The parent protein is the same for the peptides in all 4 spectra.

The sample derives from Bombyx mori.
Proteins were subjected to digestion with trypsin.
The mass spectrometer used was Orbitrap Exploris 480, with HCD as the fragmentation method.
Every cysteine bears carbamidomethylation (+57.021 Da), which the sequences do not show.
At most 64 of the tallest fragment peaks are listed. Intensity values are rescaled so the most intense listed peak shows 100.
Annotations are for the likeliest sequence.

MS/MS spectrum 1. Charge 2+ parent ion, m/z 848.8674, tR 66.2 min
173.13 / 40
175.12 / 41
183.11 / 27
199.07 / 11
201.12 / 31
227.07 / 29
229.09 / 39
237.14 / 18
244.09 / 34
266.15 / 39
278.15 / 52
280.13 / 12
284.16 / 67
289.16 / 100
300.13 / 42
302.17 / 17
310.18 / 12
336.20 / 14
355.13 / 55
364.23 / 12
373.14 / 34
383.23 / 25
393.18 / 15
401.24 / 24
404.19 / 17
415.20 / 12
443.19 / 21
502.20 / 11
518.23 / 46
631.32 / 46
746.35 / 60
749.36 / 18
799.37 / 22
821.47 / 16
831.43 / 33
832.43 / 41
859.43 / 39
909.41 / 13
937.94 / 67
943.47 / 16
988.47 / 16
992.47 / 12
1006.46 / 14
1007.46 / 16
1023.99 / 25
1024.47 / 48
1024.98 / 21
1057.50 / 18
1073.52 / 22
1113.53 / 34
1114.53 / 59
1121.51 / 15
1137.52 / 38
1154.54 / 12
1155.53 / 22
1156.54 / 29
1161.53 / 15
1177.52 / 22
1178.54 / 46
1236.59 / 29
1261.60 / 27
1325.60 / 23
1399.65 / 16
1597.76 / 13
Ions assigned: 175.12 (y1); 227.07 (b2-H2O); 289.16 (y2); 355.13 (b3-H2O); 373.14 (b3); 404.19 (y3); 502.20 (b4-H2O); 518.23 (y4); 631.32 (y5); 746.35 (y6); 859.43 (y7); 1006.46 (y8); 1007.46 (y8 isotope); 1113.53 (y10-CH4SO)
Best candidate: EDQFGNM[Oxidation]LDINDNR
Match probability: 99%

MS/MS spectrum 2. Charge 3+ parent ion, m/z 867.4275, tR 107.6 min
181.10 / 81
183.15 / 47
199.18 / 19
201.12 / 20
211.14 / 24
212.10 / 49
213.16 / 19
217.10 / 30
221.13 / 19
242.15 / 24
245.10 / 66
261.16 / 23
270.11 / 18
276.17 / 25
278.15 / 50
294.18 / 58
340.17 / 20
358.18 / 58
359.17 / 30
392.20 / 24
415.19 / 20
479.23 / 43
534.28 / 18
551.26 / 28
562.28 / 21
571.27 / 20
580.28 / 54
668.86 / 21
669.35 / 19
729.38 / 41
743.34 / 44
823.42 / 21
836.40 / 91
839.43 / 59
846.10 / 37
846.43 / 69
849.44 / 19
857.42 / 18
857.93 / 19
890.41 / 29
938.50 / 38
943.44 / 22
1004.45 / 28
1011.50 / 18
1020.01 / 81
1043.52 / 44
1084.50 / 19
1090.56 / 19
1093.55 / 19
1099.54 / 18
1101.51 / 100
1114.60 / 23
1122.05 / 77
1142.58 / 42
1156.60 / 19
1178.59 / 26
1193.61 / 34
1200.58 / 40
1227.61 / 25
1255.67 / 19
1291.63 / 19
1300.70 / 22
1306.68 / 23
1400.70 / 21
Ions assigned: 181.10 (b2-CH4SO); 183.15 (int PL-CO); 211.14 (int PL); 212.10 (int PN); 217.10 (a2); 245.10 (b2); 278.15 (y2); 294.18 (b3-CH4SO); 340.17 (b3-H2O); 358.18 (b3); 359.17 (int PNF); 392.20 (y3); 415.19 (b4); 479.23 (y4); 534.28 (a5); 551.26 (y9++); 562.28 (b5); 580.28 (y5); 743.34 (y6); 846.10 (precursor-CH4SO+++); 846.43 (precursor-CH4SO+++ isotope); 857.42 (y14++); 890.41 (y7); 1004.45 (y8); 1011.50 (y17-NH3++); 1020.01 (y17++); 1043.52 (b9); 1084.50 (y9-NH3); 1093.55 (y18++); 1101.51 (y9); 1122.05 (y19++); 1178.59 (y20++); 1200.58 (y10); 1227.61 (b21++); 1400.70 (b12)
Best candidate: M[Oxidation]PLGFPLDREIDVPNFYTSNMK
Match probability: 99%

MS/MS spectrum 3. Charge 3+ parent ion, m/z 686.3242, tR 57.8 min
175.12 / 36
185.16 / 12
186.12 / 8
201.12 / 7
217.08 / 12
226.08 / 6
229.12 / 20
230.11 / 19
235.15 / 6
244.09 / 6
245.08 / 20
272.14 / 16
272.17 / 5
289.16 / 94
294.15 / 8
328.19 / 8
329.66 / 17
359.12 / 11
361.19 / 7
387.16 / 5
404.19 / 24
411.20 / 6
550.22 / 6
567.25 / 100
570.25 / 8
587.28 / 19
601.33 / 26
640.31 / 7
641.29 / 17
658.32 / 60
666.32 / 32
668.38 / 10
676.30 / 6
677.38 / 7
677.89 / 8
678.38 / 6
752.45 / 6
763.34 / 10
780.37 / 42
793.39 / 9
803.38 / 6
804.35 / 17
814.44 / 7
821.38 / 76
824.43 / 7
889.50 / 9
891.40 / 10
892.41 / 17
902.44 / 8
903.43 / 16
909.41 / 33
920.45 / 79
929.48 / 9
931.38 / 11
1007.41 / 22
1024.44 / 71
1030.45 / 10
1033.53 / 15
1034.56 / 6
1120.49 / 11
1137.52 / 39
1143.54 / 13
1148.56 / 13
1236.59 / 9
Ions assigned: 175.12 (y1); 201.12 (int ID-CO); 217.08 (int DE-CO); 226.08 (int EN-H2O); 229.12 (int ID); 244.09 (int EN); 245.08 (int DE); 272.14 (y2-NH3); 289.16 (y2); 294.15 (b5++); 328.19 (int VID); 329.66 (b6++); 359.12 (int DEN); 387.16 (y3-NH3); 404.19 (y3); 550.22 (y4-NH3); 567.25 (y4); 570.25 (b5-NH3); 587.28 (b5); 640.31 (b6-H2O); 641.29 (b6-NH3); 658.32 (b6); 666.32 (y5); 763.34 (y6-NH3); 780.37 (y6); 793.39 (a7); 803.38 (b7-H2O); 804.35 (b7-NH3); 821.38 (b7); 891.40 (y7-H2O); 902.44 (b8-H2O); 903.43 (b8-NH3); 909.41 (y7); 920.45 (b8); 1007.41 (y8-NH3); 1024.44 (y8); 1033.53 (b9); 1120.49 (y9-NH3); 1137.52 (y9); 1148.56 (b10); 1236.59 (y10)
Best candidate: KTENNAYVIDENVYDNR
Match probability: 99%

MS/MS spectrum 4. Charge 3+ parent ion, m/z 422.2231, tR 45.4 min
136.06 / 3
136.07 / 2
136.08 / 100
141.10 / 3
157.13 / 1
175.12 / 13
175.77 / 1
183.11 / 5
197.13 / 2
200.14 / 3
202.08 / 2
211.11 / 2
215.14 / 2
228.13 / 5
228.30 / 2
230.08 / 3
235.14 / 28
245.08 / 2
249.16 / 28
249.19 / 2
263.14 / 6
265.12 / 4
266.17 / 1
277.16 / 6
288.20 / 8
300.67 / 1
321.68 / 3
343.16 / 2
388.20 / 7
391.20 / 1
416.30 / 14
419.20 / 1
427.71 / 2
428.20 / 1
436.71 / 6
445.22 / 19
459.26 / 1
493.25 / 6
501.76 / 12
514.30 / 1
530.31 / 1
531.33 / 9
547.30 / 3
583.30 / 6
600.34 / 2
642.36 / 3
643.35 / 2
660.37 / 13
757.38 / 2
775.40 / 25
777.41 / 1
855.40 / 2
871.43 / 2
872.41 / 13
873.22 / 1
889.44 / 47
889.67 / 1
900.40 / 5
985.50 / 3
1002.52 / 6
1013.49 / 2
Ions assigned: 136.08 (immonium Y); 175.12 (y1); 200.14 (y3-NH3++); 202.08 (int ND-CO); 228.13 (int LN); 230.08 (int ND); 235.14 (a2); 245.08 (int DE); 249.16 (int YL-CO); 263.14 (b2); 266.17 (y4++); 277.16 (int YL); 288.20 (y2); 321.68 (y5-H2O++); 343.16 (int LND); 388.20 (y6++); 391.20 (int YLN); 416.30 (y3); 436.71 (y7-NH3++); 445.22 (y7++); 493.25 (y8-NH3++); 501.76 (y8++); 514.30 (y4-NH3); 531.33 (y4); 583.30 (y9++); 642.36 (y5-H2O); 643.35 (y5-NH3); 660.37 (y5); 757.38 (y6-H2O); 775.40 (y6); 871.43 (y7-H2O); 872.41 (y7-NH3); 889.44 (y7); 985.50 (y8-NH3); 1002.52 (y8)
Best candidate: VYLNDEDKLR
Match probability: 99%

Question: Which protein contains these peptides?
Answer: Uncharacterized protein (A0A8R2AQY1).

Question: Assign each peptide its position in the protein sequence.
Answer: KTENNAYVIDENVYDNR (196-212), VYLNDEDKLR (213-222), EDQFGNMLDINDNR (531-544), MPLGFPLDREIDVPNFYTSNMK (663-684).

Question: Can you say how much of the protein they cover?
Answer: covered=63; length=743 residues; coverage=8%